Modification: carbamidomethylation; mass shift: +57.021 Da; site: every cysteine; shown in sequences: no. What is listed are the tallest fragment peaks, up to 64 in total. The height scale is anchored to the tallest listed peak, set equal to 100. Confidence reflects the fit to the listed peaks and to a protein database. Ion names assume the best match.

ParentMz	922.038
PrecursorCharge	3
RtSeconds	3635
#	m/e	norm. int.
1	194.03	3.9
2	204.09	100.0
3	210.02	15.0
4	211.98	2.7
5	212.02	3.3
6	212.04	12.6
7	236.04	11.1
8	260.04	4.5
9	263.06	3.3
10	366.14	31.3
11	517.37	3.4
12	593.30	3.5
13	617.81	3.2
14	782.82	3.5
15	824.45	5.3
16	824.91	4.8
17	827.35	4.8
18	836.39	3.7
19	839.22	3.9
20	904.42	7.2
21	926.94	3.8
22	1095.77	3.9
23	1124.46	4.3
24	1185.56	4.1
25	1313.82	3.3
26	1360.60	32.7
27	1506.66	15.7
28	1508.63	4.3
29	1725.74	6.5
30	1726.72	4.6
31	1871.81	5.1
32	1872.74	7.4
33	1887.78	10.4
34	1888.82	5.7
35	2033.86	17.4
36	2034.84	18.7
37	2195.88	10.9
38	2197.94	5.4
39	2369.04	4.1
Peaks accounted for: -
Candidates: no peptide assigned
Observed mass: 2763.092 Da

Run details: The study covers Homo sapiens and Mus musculus. enzyme=trypsin. Data were collected on Q Exactive.